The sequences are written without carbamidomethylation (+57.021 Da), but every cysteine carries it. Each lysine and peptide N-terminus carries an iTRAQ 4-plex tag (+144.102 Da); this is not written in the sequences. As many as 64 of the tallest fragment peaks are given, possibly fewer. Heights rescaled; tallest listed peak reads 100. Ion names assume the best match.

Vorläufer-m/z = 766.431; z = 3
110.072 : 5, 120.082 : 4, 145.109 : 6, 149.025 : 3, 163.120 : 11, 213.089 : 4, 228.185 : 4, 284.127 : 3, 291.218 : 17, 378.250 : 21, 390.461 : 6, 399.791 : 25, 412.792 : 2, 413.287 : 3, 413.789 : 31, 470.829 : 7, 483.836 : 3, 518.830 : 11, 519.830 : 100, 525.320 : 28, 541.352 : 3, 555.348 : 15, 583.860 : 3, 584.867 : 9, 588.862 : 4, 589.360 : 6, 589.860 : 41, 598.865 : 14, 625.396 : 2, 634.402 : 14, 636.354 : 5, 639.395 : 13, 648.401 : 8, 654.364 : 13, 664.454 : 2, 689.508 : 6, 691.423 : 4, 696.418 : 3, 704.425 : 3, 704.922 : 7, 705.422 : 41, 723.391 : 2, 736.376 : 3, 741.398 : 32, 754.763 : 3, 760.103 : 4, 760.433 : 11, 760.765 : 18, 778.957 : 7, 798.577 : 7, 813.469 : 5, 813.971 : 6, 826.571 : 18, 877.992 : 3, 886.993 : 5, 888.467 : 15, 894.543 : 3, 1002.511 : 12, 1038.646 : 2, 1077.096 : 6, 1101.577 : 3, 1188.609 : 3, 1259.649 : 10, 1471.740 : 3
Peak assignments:
mz,ion
291.22,y(1)
378.25,y(2)
525.32,y(3)
654.36,y(4)
741.40,y(5)
888.47,y(6)
1002.51,y(7)
1101.58,y(8)
1188.61,y(9)
1259.65,y(10)
1471.74,y(12)
736.38,y(12)++
689.51,b(2)
826.57,b(3)
413.79,b(3)++
1038.65,b(5)
519.83,b(5)++
555.35,b(6)++
598.87,b(7)++
648.40,b(8)++
705.42,b(9)++
778.96,b(10)++
886.99,b(12)++
636.35,y(4)-H2O
723.39,y(5)-H2O
589.86,b(7)-H2O++
639.40,b(8)-H2O++
696.42,b(9)-H2O++
813.47,b(11)-H2O++
877.99,b(12)-H2O++
798.58,a(3)
760.43,precursor-H2O+++
760.77,precursor-NH3+++
213.09,internal PD
284.13,internal PDA
110.07,immonium H
120.08,immonium F
145.11,whole tag
813.97,b(11)-H2O++ iso1
Ranked matches:
1. KKHPDASVNFSEFSK: almost certain
Modified residues: only the fixed ones; Molecular formula: C93[13C]12H165N25[15N]4O28; Calculated monoisotopic mass: 2296.2663 Da; Explained intensity: 78%; Cleavages seen: 12 of 14; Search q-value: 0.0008; Protein's organism: Homo sapiens; Neutral mass: 2296.271 Da; Residues whose order the peaks leave open: K1-K2, P4-D5

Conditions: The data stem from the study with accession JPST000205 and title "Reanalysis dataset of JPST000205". Source species: Homo sapiens. The sample: strain: HCT116; material: cells; health: colorectal cancer; itraq mix: metastatic clone (116, 117) vs non-metastatic parent clone (114, 115). Digestion: trypsin. Note that the instrument was LTQ Orbitrap Velos.